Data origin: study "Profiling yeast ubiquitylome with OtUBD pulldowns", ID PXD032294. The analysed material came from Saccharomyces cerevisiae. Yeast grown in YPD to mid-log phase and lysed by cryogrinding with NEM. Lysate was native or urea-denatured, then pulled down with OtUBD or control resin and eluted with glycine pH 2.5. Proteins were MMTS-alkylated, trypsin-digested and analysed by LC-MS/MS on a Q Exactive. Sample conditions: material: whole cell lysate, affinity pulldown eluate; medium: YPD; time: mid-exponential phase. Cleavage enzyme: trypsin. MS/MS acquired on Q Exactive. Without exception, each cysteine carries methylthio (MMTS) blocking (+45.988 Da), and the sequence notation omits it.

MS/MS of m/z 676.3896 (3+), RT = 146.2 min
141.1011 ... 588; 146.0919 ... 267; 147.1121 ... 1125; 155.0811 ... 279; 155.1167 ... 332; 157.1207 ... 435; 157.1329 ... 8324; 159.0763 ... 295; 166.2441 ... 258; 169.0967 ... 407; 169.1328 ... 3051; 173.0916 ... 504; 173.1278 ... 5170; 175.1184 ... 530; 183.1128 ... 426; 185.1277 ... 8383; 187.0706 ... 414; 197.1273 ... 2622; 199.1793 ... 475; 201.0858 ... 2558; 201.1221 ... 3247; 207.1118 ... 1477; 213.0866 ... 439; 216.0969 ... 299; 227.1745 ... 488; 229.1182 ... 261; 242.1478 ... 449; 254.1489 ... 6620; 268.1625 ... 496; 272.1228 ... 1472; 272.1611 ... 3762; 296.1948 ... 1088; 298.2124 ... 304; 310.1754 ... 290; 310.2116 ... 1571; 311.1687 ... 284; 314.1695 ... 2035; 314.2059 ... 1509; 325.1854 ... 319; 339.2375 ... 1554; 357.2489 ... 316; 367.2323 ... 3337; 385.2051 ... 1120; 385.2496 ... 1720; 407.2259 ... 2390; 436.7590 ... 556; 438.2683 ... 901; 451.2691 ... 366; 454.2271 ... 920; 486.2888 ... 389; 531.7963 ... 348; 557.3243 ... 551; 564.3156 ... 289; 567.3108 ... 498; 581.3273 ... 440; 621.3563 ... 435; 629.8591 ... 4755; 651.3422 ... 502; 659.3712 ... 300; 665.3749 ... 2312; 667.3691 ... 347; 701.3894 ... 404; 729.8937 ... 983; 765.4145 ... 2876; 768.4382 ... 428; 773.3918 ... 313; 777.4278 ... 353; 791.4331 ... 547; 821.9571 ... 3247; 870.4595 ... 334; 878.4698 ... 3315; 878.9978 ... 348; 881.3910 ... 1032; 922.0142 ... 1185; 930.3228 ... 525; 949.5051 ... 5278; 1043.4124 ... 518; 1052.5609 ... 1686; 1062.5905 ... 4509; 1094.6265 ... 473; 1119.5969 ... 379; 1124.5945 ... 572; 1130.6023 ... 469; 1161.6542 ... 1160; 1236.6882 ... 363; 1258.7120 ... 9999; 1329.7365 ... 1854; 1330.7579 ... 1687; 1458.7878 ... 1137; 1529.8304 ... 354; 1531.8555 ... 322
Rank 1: ALSILAEAPVLASDRLPYK
Confidence: near certain
Alternatives: n/a
Precursor mass error: +0.3 ppm
Cleavages seen: 15 of 18
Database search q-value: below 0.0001
Organism: Saccharomyces cerevisiae
Neutral mass: 2026.147 Da
Residues the ladder does not order: A1-L2, D14-L16
Fragment ions: 141.1011 [internal-AP-CO] | 147.1121 [y(1)] | 157.1329 [a(2)] | 159.0763 [internal-AS] | 169.0967 [internal-AP] | 169.1328 [internal-PV-CO] | 173.0916 [internal-AE-CO] | 173.1278 [internal-LS-CO] | 183.1128 [internal-LS-H2O] | 185.1277 [b(2)] | 197.1273 [internal-PV] | 199.1793 [internal-IL-CO] | 201.0858 [internal-AE] | 201.1221 [internal-LS] | 227.1745 [internal-IL] | 254.1489 [b(3)-H2O] | 268.1625 [internal-APV] | 272.1228 [internal-AEA] | 272.1611 [b(3)] | 296.1948 [internal-LSI-H2O] | 298.2124 [internal-ILA] | 310.1754 [y(2)] | 310.2116 [internal-PVL] | 314.1695 [internal-LAE] | 314.2059 [internal-LSI] | 367.2323 [b(4)-H2O] | 385.2051 [internal-LAEA] | 407.2259 [y(3)] | 531.7963 [y(9)^2] | 581.3273 [y(10)^2] | 629.8591 [y(11)^2] | 665.3749 [y(12)^2] | 729.8937 [y(13)^2] | 765.4145 [y(14)^2] | 791.4331 [y(6)] | 821.9571 [y(15)^2] | 878.4698 [y(7)] | 922.0142 [y(17)^2] | 949.5051 [y(8)] | 1062.5905 [y(9)] | 1161.6542 [y(10)] | 1258.7120 [y(11)] | 1329.7365 [y(12)] | 1458.7878 [y(13)] | 1529.8304 [y(14)]